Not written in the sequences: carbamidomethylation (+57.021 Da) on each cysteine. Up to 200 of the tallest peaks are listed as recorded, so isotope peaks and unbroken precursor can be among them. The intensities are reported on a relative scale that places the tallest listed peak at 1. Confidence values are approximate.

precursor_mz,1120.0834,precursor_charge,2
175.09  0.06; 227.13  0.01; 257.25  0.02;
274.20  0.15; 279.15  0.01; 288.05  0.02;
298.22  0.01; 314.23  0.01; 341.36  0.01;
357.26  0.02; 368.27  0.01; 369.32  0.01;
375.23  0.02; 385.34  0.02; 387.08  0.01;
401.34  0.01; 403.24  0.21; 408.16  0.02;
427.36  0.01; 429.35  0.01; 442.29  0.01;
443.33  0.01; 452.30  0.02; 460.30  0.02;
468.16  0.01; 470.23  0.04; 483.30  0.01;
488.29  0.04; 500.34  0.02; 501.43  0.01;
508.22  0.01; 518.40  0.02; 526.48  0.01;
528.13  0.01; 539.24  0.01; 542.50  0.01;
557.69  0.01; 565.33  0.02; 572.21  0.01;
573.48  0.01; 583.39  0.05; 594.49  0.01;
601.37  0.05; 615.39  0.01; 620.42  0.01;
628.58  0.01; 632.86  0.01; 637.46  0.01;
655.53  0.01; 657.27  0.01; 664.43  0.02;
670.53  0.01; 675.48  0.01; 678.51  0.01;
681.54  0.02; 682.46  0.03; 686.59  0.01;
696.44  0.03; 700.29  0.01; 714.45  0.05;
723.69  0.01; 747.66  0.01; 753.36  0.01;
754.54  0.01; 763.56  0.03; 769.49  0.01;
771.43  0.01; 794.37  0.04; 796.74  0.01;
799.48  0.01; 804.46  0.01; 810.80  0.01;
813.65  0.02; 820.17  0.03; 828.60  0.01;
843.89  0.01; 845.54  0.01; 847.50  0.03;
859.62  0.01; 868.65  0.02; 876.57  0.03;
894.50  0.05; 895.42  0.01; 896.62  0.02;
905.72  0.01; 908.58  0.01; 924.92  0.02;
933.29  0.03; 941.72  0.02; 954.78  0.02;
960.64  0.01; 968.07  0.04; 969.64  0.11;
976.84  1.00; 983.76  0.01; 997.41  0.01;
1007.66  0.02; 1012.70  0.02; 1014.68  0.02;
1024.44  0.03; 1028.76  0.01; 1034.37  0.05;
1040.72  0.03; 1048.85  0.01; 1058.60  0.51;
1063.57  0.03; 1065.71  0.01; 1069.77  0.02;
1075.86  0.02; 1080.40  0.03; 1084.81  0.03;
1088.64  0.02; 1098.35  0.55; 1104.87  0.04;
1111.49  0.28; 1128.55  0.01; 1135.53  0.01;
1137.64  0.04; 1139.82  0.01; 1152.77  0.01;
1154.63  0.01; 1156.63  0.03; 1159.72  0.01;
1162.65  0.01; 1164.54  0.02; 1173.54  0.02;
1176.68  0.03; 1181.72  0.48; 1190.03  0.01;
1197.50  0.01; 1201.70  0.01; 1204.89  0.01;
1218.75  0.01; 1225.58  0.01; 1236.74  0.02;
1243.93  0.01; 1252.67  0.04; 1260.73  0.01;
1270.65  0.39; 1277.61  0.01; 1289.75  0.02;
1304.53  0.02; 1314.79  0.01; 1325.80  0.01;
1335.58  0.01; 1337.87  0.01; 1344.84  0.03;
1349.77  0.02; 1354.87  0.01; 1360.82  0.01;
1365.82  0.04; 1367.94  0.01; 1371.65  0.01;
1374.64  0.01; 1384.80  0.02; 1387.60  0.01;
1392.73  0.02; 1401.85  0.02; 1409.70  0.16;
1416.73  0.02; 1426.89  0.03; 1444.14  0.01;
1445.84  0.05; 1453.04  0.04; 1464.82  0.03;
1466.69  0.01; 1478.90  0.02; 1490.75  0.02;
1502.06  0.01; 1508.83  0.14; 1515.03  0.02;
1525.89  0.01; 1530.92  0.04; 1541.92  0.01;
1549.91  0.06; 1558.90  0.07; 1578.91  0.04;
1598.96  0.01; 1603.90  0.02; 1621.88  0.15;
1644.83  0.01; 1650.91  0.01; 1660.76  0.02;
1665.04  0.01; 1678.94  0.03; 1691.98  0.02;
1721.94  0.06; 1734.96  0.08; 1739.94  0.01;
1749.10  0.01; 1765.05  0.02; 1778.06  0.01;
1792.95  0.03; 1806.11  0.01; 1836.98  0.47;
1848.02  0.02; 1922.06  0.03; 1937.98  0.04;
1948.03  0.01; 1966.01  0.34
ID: TADSLLLVRPDYTIYDEVR
Posterior probability: 0.99
Modified residues: none; Chemical formula: C100H159N25O33; Mass error: -0.4 ppm; Bond coverage: 17 of 18; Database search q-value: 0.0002; Neutral mass: 2238.152 Da; Order taken from the database: A2-D3
Assignments: y_1 175.09; y_2-NH3 257.25; y_2 274.20; b_3 288.05; b_4 375.23; y_3 403.24; a_5 460.30; b_5-H2O 470.23; b_5 488.29; b_6-H2O 583.39; b_6 601.37; b_7-H2O 696.44; b_7 714.45; y_12²⁺ 763.56; y_6 794.37; b_8 813.65; y_14²⁺ 876.57; b_9 969.64; y_16²⁺ 976.84; y_8 1058.60; y_18²⁺ 1069.77; y_9-NH3 1156.63; y_9 1173.54; b_11 1181.72; y_10-H2O 1252.67; y_10 1270.65; b_12 1344.84; y_11-NH3 1409.70; b_13 1445.84; y_12-NH3 1508.83; a_14 1530.92; b_14 1558.90; y_13-NH3 1621.88; b_15 1721.94; y_14-NH3 1734.96; b_16 1836.98; a_17 1937.98; b_17 1966.01

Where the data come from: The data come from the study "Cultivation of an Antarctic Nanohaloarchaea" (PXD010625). Sample details: run type: fraction series; organism: Candidatus Nanohaloarchaeum antarcticus with Halorubrum lacusprofundi (enrichment co-culture); material: cells (whole cell protein extract); extract: SDS-PAGE gel slice, in-gel trypsin digest; fraction: gel slice 52-95 kDa. Protease used: trypsin. Analysis was carried out on Orbitrap Fusion Lumos. Expect fragment mass errors of up to 0.5 m/z.